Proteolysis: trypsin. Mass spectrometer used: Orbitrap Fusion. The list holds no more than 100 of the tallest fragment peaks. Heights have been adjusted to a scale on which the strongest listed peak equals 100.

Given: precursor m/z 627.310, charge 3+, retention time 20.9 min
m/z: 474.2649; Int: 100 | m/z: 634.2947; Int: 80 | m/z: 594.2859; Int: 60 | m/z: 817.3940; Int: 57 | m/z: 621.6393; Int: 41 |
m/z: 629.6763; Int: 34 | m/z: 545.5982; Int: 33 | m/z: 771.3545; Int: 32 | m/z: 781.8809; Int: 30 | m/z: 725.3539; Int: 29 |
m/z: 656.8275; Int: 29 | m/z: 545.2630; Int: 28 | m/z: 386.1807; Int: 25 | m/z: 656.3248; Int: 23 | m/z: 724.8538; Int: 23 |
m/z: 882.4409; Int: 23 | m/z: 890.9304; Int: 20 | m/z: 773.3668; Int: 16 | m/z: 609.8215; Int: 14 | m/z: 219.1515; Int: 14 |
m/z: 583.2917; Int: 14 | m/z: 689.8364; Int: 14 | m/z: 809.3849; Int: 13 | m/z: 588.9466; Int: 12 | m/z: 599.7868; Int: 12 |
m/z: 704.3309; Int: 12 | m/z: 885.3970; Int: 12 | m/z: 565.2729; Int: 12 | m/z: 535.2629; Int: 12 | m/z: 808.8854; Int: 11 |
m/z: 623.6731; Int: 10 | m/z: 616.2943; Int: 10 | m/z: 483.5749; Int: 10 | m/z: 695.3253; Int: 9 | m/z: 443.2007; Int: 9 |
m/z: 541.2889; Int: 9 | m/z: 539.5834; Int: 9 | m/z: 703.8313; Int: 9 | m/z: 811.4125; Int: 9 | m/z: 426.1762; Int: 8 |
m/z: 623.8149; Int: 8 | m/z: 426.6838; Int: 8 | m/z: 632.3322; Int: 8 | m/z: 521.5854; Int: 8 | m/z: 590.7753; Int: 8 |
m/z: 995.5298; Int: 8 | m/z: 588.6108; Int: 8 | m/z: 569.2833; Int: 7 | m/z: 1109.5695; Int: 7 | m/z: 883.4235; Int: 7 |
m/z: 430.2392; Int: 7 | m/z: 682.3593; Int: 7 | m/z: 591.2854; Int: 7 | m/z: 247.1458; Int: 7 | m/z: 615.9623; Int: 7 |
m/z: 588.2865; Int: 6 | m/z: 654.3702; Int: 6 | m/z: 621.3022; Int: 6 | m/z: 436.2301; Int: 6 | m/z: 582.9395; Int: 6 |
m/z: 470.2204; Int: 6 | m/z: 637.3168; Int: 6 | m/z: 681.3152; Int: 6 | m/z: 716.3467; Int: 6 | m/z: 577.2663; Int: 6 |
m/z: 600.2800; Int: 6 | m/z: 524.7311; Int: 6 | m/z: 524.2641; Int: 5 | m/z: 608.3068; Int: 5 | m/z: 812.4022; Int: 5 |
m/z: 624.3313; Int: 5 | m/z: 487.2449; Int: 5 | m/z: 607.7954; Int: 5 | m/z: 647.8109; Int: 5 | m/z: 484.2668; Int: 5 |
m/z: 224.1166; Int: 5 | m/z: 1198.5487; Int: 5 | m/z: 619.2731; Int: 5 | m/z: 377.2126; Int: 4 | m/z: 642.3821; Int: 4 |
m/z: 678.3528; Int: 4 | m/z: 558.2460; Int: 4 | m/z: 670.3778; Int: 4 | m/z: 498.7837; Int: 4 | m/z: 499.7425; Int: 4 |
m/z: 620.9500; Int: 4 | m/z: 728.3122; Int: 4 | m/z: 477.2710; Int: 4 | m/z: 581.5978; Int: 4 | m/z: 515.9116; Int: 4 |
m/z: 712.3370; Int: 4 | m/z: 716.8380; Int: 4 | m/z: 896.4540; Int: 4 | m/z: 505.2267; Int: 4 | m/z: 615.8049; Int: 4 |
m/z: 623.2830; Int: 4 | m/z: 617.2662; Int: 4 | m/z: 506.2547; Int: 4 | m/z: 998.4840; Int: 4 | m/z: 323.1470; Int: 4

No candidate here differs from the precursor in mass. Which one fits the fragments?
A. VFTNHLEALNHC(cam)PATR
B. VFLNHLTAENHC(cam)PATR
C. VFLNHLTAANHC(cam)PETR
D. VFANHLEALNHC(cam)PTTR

Result: D, VFANHLEALNHC(cam)PTTR. b and y ions matched in the spectrum: 3 for A, 5 for B, 9 for C and 26 for D.

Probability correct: 0.99
Identified fragments: [(219.1515, "a2+"), (247.1458, "b2+"), (323.1470, "internal ANH"), (377.2126, "y3+"), (386.1807, "y6++"), (436.2301, "internal ANHL"), (443.2007, "y7++"), (474.2649, "y4+"), (499.7425, "y8++"), (521.5854, "y13+++"), (535.2629, "y9++"), (541.2889, "a5+"), (545.2630, "y14+++"), (545.5982, "y14+++ iso1"), (569.2833, "b5+"), (590.7753, "y10-H2O++"), (594.2859, "y15+++"), (599.7868, "y10++"), (616.2943, "y5-H2O+"), (617.2662, "y5-NH3+"), (621.3022, "prec-H2O+++"), (621.6393, "prec-NH3+++"), (623.8149, "b11++"), (634.2947, "y5+"), (647.8109, "y11-NH3++"), (654.3702, "a6+"), (656.3248, "y11++"), (656.8275, "y11++ iso1"), (682.3593, "b6+"), (695.3253, "b12-NH3++"), (703.8313, "b12++"), (704.3309, "b12++ iso1"), (716.3467, "y12-NH3++"), (724.8538, "y12++"), (725.3539, "y12++ iso1"), (771.3545, "y6+"), (773.3668, "y13-NH3++"), (781.8809, "y13++"), (808.8854, "y14-NH3++"), (809.3849, "y14-NH3++ iso1"), (811.4125, "b7+"), (817.3940, "y14++"), (882.4409, "b8+"), (885.3970, "y7+"), (890.9304, "y15++"), (995.5298, "b9+"), (998.4840, "y8+"), (1109.5695, "b10+"), (1198.5487, "y10+")]